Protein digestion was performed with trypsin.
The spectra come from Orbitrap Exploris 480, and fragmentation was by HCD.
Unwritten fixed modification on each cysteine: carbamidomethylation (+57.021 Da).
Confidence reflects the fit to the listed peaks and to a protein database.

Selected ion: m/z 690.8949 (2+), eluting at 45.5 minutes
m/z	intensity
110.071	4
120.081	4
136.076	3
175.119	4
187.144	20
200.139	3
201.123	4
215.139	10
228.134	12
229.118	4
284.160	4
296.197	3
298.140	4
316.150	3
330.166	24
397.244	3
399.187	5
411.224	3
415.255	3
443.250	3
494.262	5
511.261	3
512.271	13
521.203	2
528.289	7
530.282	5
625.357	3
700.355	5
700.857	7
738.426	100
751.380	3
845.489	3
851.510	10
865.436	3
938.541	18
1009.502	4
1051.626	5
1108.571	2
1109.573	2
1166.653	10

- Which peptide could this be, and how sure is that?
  {"TLDLSIPLPQGAR": "99%"}

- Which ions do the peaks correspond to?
  - y1, 175.119
- y5, 528.289
- y7, 738.426
- y8, 851.510
- y9, 938.541
- y10, 1051.626
- y11, 1166.653
- b2, 215.139
- b3, 330.166
- b4, 443.250
- b5, 530.282
- y5-NH3, 511.261
- b5-H2O, 512.271
- b6-H2O, 625.357
- a2, 187.144
- a4, 415.255
- int. LS, 201.123
- int. LD, 229.118
- int. DLS-H2O, 298.140
- int. DLS, 316.150